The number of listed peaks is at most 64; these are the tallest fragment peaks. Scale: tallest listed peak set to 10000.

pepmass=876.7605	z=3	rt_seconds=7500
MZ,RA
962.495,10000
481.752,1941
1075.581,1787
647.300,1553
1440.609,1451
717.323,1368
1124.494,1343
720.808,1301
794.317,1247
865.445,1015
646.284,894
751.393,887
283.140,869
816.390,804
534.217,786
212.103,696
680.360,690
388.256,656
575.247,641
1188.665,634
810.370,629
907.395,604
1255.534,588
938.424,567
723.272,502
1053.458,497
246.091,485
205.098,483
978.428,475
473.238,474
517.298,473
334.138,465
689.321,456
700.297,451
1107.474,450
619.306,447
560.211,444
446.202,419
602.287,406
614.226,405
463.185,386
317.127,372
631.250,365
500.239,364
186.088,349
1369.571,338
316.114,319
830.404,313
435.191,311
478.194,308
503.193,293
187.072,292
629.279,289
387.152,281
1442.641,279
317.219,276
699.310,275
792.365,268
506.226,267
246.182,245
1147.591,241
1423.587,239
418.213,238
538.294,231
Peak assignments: 186.088: internal NA, 187.072: internal GE, 205.098: b2, 212.103: internal PN, 246.091: internal MN, 246.182: y2, 283.140: internal PNA, 316.114: internal GEE, 317.127: internal AMN, 317.219: y3, 334.138: b3, 387.152: internal GEEA, 388.256: y4, 435.191: a4, 446.202: internal PNAY, 463.185: b4, 473.238: y9-NH3 2+, 478.194: internal YQDA, 481.752: y9 2+, 506.226: a5, 517.298: y5, 534.217: b5, 538.294: y10 2+, 575.247: internal PNAYE, 619.306: a6, 646.284: internal PNAYEA, 647.300: b6, 680.360: y6, 751.393: y7, 792.365: b7-H2O, 810.370: b7, 865.445: y8, 938.424: b8, 962.495: y9, 1053.458: b9, 1075.581: y10, 1107.474: b10-NH3, 1124.494: b10, 1188.665: y11, 1255.534: b11, 1369.571: b12, 1423.587: b13-NH3, 1440.609: b13
Shortlist:
#1 FGEEALYQDAMNALLPNAYEAAVK, 99%
Molecular formula: C118H178N28O38S
Theoretical neutral mass: 2627.2578 Da
Precursor mass error: +0.7 ppm
Explained intensity: 77%
Bonds covered: 21 of 23
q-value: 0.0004
Protein's organism: Streptococcus pneumoniae
Order taken from the database: F1-G2, V23-K24

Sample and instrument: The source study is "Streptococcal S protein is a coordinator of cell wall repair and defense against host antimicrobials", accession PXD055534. The biological source of the sample is Streptococcus pneumoniae D39. The sample: strain: D39; material: cell lysate; medium: C+Y medium; time: exponential phase (OD600 0.2); extract: GFP-Trap pull-down. Proteins were cut into peptides with trypsin. Mass spectrometer: Orbitrap Exploris 480.